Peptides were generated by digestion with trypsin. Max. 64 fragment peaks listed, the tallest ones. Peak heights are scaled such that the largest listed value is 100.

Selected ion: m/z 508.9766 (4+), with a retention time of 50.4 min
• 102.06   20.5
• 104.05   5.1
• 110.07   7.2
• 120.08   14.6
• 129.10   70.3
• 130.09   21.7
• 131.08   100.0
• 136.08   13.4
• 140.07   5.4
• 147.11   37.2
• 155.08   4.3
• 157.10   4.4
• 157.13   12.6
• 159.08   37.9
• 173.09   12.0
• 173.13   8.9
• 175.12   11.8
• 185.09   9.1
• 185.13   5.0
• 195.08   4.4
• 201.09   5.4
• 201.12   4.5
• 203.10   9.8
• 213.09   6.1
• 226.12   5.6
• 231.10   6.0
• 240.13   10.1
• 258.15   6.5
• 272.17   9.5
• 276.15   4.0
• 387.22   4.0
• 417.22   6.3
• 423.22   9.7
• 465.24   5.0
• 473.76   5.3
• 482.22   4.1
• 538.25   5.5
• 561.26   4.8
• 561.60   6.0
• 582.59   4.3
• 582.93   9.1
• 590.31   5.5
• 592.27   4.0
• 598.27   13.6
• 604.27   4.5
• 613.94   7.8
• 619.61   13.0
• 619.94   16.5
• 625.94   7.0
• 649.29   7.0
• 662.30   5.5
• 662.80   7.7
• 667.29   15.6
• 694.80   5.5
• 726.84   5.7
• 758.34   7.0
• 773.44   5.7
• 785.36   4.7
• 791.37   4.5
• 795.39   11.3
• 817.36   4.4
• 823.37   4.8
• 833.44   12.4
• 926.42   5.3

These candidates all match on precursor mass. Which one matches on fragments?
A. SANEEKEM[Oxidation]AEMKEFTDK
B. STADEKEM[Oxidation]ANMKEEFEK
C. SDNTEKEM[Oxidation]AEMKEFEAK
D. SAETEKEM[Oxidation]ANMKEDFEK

Option: D; peptide: SAETEKEM[Oxidation]ANMKEDFEK. Ion matches (b and y): 3 for A, 4 for B, 2 for C and 11 for D.

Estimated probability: 0.85
Also possible: SAETEKEMANM[Oxidation]KEDFEK (0.15)
Peak assignments under the best match:
  102.06 E immonium
  104.05 M immonium
  120.08 F immonium
  129.10 y1-18
  130.09 y1-17
  131.08 a2
  147.11 y1
  159.08 b2
  173.09 internal AE-28
  201.09 internal AE
  203.10 internal ET-28
  213.09 internal ET-18
  231.10 internal ET
  258.15 y2-18
  276.15 y2
  423.22 y3
  538.25 y4
  582.59 y14^3
  649.29 y16^3
  667.29 y5
  758.34 y12^2
  795.39 y6
  926.42 y7